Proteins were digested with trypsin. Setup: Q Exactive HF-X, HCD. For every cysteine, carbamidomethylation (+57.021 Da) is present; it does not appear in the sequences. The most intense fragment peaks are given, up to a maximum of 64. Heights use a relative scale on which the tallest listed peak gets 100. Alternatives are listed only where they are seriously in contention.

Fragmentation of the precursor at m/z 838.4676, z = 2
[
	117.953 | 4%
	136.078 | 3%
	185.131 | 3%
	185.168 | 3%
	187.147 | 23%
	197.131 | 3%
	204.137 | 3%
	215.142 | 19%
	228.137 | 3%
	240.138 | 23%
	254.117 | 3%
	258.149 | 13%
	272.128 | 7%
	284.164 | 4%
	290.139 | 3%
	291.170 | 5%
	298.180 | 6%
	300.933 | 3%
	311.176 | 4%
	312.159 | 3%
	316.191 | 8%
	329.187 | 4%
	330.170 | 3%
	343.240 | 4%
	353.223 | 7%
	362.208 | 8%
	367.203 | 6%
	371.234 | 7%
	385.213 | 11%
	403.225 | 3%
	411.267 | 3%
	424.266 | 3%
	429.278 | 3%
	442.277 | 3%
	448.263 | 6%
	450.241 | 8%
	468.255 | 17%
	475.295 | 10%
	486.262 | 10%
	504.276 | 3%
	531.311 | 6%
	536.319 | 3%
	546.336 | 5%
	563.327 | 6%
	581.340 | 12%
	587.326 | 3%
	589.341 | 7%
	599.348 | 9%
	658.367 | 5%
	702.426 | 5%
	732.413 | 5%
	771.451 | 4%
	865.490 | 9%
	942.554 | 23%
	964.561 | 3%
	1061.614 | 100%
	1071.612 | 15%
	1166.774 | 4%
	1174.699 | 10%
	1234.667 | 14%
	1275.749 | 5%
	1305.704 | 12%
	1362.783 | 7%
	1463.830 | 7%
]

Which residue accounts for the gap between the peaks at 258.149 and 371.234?
The interval measures 113.085 and matches leucine or isoleucine (L/I), residue mass 113.084.

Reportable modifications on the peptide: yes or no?
No modification to report.

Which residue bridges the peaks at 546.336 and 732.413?
The match is tryptophan (W): gap 186.077, residue mass 186.079.

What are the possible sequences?
ASVIAYEPIWAIGTGK
How sure: near certain

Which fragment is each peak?
136.08,Imm-Y
204.14,y2
240.14,b3-H2O
258.15,b3
329.19,internal-IGTG
343.24,a4
353.22,b4-H2O
362.21,y4
371.23,b4
475.30,y5
546.34,y6
587.33,b6-H2O
732.41,y7
942.55,y9
1234.67,y11
1305.70,y12

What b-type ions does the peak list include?
b3 and b4.

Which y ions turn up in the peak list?
y2, y4, y5, y6, y7, y9, y11 and y12.

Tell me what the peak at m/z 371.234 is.
The peak at m/z 371.234 belongs to b4, i.e. the first 4 residues (ASVI), charge 1+.